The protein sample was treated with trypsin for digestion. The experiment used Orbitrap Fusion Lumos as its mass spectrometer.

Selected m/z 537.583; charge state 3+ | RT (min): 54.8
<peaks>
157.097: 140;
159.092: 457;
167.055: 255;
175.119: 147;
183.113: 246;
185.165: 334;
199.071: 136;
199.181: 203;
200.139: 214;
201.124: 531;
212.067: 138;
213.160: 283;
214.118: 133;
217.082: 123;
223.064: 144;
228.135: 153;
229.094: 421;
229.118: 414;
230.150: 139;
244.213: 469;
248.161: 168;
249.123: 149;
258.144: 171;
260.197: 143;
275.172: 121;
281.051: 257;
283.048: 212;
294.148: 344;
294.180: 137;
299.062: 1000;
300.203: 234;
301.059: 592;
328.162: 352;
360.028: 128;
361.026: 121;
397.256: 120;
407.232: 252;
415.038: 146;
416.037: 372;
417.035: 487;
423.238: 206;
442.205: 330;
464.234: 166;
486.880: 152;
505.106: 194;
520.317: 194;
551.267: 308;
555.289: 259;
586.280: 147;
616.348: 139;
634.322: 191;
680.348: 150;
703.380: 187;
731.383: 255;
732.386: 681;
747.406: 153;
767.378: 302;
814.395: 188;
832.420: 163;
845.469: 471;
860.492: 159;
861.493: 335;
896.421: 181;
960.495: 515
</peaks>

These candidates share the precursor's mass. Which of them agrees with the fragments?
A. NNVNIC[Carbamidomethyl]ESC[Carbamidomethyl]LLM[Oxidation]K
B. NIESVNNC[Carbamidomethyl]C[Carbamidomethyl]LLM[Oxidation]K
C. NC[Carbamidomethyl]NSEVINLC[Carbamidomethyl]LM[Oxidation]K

Select A (NNVNIC[Carbamidomethyl]ESC[Carbamidomethyl]LLM[Oxidation]K).

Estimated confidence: 0.99
Peak annotations:
- 212.067: b2-NH3
- 229.094: b2
- 230.150: y2-CH4SO
- 294.148: y2
- 328.162: b3
- 407.232: y3
- 442.205: b4
- 520.317: y4
- 555.289: b5
- 616.348: y5-CH4SO
- 680.348: y5
- 703.380: y6-CH4SO
- 767.378: y6
- 832.420: y7-CH4SO
- 896.421: y7